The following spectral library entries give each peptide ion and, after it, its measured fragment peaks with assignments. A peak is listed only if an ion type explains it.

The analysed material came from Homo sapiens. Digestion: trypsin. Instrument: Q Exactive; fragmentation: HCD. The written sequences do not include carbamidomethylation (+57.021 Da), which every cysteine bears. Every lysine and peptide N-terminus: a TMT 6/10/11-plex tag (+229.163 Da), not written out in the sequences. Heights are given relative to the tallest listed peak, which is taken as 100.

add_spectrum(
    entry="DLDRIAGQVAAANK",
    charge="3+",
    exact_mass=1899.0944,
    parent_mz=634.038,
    mzs=[186.087,230.170,257.124,345.197,365.207,376.275,413.236,448.754,458.281,473.293,485.780,490.318,494.293,549.808,561.356,573.307,590.336,599.343,628.034,628.364,632.392,655.889,664.404,664.904,670.380,703.429,705.898,712.382,762.919,763.414,778.458,802.497,825.466,896.506,953.528,970.553,987.581,1058.608,1081.579,1098.617,1171.688,1180.649,1240.717,1268.711,1311.762,1339.745,1524.818],
    intensities=[5,100,5,27,18,36,13,10,10,5,14,39,10,54,55,52,5,36,4,10,50,4,17,19,30,69,15,39,9,16,30,21,27,15,18,10,10,5,18,16,11,5,5,10,8,4,5],
    ion=["GQ internal","whole tag","AGQ internal","b1","b4 2+","y1","b5-NH3 2+","b6-NH3 2+","b2","y2-NH3","b7 2+","y2","y8 2+","b8 2+","y3","b3","b9-H2O 2+","b9 2+","prec-H2O 3+","prec-NH3 3+","y4","y11-NH3 2+","y11 2+","y11 2+ isotope","b11 2+","y5","b12 2+","b4-NH3","b13 2+","b13 2+ isotope","y13 2+","y6","b5-NH3","b6-NH3","b7-NH3","b7","y8","y9","b8-NH3","b8","y10","b9-NH3","a10","b10","a11","b11","b13"]
)
Match confidence: 99%